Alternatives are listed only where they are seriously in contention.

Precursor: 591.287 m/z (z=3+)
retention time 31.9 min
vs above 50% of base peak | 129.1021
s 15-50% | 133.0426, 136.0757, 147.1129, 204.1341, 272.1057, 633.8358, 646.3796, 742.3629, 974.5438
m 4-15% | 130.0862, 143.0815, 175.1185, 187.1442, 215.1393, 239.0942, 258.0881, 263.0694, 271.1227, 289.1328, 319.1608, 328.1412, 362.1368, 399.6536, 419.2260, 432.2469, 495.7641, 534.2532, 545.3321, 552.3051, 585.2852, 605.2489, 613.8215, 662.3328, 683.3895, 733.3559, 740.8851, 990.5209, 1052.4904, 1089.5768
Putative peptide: C[Carbamidomethyl]KPC[Carbamidomethyl]HN[Deamidated]GGTLTLLDGK
Probability correct: 0.99
Formula: C73H122N22O25S2; Calculated mass: 1770.8393 Da; Cleavages seen: 10 of 15; Source protein: Complement component C9 (A0A8C4F532); Neutral mass: 1770.839 Da; Residues the ladder does not order: C1-K2, P3-C4, G7-L10
Fragment matches: y1-H2O+ 129.10, y1-NH3+ 130.09, a1+ 133.04, y1+ 147.11, int TL-CO 187.14, y2+ 204.13, int TL 215.14, int PC[Carbamidomethyl] 258.09, b2-H2O+ 271.12, b2-NH3+ 272.11, b2+ 289.13, y3+ 319.16, b6++ 399.65, y4+ 432.25, y5+ 545.33, parent-H2O+++ 585.29, y12++ 613.82, y6+ 646.38, y14-H2O++ 733.36, y14++ 742.36, y10+ 974.54, y11+ 1089.58

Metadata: The analysed material came from Dicentrarchus labrax. The study characterises the serum proteome of European sea bass by shotgun proteomics and compares serum from fish vaccinated against red-spotted grouper nervous necrosis nodavirus (RGNNV) with serum from unvaccinated fish. Sample conditions: material: blood serum. Digestion protease: trypsin. The data come from Orbitrap Exploris 480.